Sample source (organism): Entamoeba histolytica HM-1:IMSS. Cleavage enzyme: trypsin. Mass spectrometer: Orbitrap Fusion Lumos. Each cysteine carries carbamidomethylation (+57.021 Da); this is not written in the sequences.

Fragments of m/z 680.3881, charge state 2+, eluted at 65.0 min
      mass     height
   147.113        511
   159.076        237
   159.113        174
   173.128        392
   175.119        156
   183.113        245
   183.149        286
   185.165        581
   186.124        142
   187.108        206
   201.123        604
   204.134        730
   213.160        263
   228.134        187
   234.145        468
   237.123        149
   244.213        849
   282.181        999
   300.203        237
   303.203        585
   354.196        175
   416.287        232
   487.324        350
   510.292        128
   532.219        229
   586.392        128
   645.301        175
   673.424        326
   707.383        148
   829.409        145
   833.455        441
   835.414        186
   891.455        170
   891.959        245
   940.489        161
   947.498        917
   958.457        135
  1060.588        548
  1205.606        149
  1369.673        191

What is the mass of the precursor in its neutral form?
1358.762 Da, where the mass equals 2 times (m/z − 1.00728).

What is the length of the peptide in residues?
It has 13 residues.

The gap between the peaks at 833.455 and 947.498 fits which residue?
They sit 114.043 apart, and that matches asparagine (N) (residue mass 114.043).

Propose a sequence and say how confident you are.
1. LSVLNCSVAIVGK (secure, 99%)

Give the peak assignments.
y1 147.113
y2 204.134
y3 303.203
y4 416.287
y5 487.324
y6 586.392
y7 673.424
y8 833.455
y9 947.498
y10 1060.588
b2 201.123
y2-H2O 186.124
y2-NH3 187.108
b2-H2O 183.113
b3-H2O 282.181
b5-NH3 510.292
a2 173.128
int. VL-CO 185.165
int. VL 213.160
int. LN 228.134